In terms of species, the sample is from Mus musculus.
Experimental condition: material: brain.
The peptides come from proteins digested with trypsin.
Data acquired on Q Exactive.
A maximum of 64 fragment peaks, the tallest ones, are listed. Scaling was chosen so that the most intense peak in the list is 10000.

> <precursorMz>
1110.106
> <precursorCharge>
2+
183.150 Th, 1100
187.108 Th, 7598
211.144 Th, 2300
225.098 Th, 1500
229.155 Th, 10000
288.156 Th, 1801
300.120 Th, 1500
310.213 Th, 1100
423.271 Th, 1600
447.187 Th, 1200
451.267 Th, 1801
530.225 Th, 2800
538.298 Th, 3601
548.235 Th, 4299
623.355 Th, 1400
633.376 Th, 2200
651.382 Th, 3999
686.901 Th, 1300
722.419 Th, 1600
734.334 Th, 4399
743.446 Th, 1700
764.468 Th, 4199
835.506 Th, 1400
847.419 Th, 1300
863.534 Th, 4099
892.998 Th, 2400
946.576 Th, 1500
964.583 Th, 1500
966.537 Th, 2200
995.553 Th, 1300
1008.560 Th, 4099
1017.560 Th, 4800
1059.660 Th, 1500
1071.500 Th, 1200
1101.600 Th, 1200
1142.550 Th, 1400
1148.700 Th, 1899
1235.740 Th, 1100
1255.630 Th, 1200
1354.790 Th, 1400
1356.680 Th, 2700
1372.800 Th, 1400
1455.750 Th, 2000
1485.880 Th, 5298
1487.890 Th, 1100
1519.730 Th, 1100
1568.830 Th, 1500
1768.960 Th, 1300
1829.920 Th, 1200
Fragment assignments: 187.108: y2; 288.156: y3; 734.334: y7; 847.419: y8; 1071.500: y10; 1142.550: y11; 1255.630: y12; 1356.680: y13; 1455.750: y14; 1568.830: y15; 1768.960: y17; 451.267: b4; 538.298: b5; 651.382: b6; 764.468: b7; 863.534: b8; 964.583: b9; 1148.700: b11; 1235.740: b12; 1372.800: b13; 686.901: b13²⁺; 1485.880: b14; 743.446: b14²⁺; 892.998: b17²⁺; 966.537: b18²⁺; 633.376: b6-H2O; 946.576: b9-H2O; 1059.660: b10-H2O; 1354.790: b13-H2O; 423.271: a4; 1101.600: precursor-NH3²⁺; 183.150: LP-CO internal; 211.144: LP internal; 225.098: SH internal; 300.120: PSD internal; 447.187: PSDF internal; 548.235: PSDFT internal
Leading candidate: LLSHSLLVTLASHLPSDFTPA - 99%
Modifications: none | Elemental formula: C102H163N25O30 | Bonds covered: 14 of 20 | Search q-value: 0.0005 | Protein: Hemoglobin subunit alpha (HBA, P01966) | Residues: 101-121 | Residues the ladder does not order: L1-H4, P15-D17, P20-A21